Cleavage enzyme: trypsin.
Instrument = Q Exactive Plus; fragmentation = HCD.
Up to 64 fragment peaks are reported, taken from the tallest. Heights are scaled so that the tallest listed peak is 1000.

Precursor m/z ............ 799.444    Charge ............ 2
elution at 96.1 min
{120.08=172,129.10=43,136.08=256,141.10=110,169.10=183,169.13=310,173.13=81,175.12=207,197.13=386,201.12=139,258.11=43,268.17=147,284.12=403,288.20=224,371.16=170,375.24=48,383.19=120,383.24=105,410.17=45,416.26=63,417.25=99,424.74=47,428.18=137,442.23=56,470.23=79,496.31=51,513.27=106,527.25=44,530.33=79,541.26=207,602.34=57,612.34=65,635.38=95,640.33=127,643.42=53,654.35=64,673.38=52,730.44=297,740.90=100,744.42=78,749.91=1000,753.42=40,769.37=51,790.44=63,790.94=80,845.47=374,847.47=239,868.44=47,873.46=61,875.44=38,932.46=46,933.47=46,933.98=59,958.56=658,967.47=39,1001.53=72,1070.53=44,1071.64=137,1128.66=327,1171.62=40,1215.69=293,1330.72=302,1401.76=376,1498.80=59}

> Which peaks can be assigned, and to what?
175.12  y1
288.20  y2
417.25  y3
530.33  y4
643.42  y5
730.44  y6
845.47  y7
958.56  y8
1071.64  y9
1128.66  y10
1215.69  y11
1330.72  y12
1401.76  y13
1498.80  y14
749.91  y14^2+
197.13  b2
268.17  b3
470.23  b5
527.25  b6
640.33  b7
753.42  b8
868.44  b9
740.90  y14-18^2+
169.13  a2
442.23  a5
790.44  prec-18^2+
141.10  int(PA-28)
169.10  int(PA)
173.13  int(SL-28)
201.12  int(SL)
284.12  int(PAD)
371.16  int(PADS)
428.18  int(PADSG)
541.26  int(PADSGI)
790.94  prec-18^2+ isotope

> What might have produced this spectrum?
VPADSGIIDSLLELR - very high, 99%

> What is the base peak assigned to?
That peak, m/z 749.91, is y14^2+: the last 14 residues (PADSGIIDSLLELR), charge 2+.

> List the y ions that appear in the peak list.
y1, y2, y3, y4, y5, y6, y7, y8, y9, y10, y11, y12, y13 and y14.

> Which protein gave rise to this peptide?
Uncharacterized protein (AXG93_3911s1130, A0A176W470), residues 40 to 54.

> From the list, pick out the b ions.
b2, b3, b5, b6, b7, b8 and b9.